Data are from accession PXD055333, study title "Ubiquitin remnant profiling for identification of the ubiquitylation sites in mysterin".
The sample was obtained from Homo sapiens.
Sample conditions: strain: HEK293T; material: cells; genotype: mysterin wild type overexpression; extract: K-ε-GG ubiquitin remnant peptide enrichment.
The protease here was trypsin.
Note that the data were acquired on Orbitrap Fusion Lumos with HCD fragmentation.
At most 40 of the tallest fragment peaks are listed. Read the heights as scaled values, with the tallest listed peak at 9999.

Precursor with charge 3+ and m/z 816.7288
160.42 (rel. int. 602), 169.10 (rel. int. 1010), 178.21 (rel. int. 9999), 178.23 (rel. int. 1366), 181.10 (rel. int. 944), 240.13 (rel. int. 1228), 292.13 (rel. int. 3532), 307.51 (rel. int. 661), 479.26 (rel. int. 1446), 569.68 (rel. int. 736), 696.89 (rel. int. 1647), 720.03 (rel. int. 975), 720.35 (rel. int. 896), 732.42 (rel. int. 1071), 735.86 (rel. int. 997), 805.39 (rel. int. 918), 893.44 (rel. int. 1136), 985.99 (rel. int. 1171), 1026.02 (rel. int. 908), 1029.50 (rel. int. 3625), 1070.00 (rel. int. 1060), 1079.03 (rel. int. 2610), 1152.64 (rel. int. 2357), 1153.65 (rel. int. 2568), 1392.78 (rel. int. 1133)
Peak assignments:
mz,ion
985.99,y16++
1029.50,y17++
1079.03,y18++
292.13,b2+
Ranking:
1. YQVSWSLDHK(gg)SAHAGTYEVR: 60%
2. something unlisted: 40%